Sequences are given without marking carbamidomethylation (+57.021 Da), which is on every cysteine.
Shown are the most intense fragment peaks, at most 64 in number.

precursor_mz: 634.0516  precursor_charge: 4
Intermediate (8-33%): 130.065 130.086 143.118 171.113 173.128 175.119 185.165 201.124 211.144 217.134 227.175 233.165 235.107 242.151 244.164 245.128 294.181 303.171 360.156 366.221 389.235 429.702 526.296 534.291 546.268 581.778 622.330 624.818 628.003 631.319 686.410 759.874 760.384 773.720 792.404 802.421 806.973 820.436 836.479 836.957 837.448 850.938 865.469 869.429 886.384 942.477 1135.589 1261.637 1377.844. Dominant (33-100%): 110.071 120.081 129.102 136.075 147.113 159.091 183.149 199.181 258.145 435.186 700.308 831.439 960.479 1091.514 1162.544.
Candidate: KPECQGWESGLVAMESAFHLEK
Conf.: 99%
Mods: only the fixed ones
Calculated monoisotopic mass: 2532.1777 Da
Annotation:
| m/z | ion |
|---|---|
| 110.071 | immonium H |
| 120.081 | immonium F |
| 129.102 | y1-H2O |
| 130.086 | y1-NH3 |
| 143.118 | GL-CO internal |
| 147.113 | y1 |
| 159.091 | immonium W |
| 171.113 | GL internal |
| 258.145 | y2-H2O |
| 389.235 | y3 |
| 435.186 | b7-NH3²⁺ |
| 526.296 | y4 |
| 546.268 | y9²⁺ |
| 581.778 | y10²⁺ |
| 631.319 | y11²⁺ |
| 700.308 | b6 |
| 759.874 | y14²⁺ |
| 831.439 | y7 |
| 886.384 | b7 |
| 942.477 | y8-H2O |
| 960.479 | y8 |
| 1091.514 | y9 |
| 1162.544 | y10 |
| 1261.637 | y11 |

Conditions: Sample details: run type: standard. Dissociation method: HCD. Source: synthetic peptides.